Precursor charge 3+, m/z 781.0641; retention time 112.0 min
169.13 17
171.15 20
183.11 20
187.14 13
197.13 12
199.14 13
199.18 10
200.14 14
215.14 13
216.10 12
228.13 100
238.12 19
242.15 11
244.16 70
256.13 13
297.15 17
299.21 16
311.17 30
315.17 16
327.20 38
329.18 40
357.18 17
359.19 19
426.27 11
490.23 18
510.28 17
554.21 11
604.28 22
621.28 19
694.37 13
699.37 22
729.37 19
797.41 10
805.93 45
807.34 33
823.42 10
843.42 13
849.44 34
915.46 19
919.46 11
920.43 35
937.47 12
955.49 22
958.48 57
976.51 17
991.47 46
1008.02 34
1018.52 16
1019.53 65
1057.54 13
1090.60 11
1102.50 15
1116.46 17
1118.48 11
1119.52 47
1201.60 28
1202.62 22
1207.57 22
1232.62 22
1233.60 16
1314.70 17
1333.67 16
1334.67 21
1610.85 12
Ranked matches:
* AGVVVSMSPAQLGSTIYKEFEK [90%]
Modified residues: none | Monoisotopic mass: 2340.2035 Da | Mass error: -14.1 ppm | Cleavages seen: 9 of 21 | From protein: Succinate--CoA ligase [ADP/GDP-forming] subunit alpha, mitochondrial (Suclg1, A0A8C2LLF2) | Position in protein: 321-342 | Observed mass: 2340.170 Da | Peptide ends: one end was not made by the enzyme | Order not fixed by the main ion series: A1-V3, S6-M7, P9-Q11, G13-S14, T15-I16, Y17-K22
What each peak is:
y6	843.42
y8	1057.54
y10	1201.60
y11	1314.70
y14	1610.85
y14 2+	805.93
y15 2+	849.44
y17 2+	958.48
y18 2+	1008.02
b3	228.13
b4	327.20
b5	426.27
y14-NH3 2+	797.41
a3	200.14
a4	299.21
int(SPA-H2O)	238.12
int(SPA)	256.13
int(PAQ)	297.15

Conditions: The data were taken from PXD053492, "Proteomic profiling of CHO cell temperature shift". The sample analysed here came from Cricetulus griseus. Experimental condition: strain: CHO-K1 (monoclonal antibody producing); material: cells; medium: SFM-II; treatment: temperature shift to 31 °C. Protein cleavage by trypsin. Fragmentation by HCD; spectra measured on Orbitrap Eclipse.